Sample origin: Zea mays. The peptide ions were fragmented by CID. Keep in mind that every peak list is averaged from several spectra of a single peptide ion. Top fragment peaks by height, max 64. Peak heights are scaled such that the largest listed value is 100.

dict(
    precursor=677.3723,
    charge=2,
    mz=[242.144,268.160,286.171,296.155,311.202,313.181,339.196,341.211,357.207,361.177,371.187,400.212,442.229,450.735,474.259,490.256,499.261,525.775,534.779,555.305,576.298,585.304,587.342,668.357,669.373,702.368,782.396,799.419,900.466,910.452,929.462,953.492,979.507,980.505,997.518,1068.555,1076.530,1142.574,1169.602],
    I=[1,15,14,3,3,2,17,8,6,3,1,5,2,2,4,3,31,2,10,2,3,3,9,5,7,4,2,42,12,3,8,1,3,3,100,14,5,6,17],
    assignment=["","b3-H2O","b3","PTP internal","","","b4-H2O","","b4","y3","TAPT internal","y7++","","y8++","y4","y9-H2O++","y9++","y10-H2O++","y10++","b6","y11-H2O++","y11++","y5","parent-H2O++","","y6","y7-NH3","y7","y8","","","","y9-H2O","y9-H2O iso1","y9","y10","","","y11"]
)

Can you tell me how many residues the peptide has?
The peptide has 13 residues.

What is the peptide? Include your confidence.
* AITAPTPDILGER	99%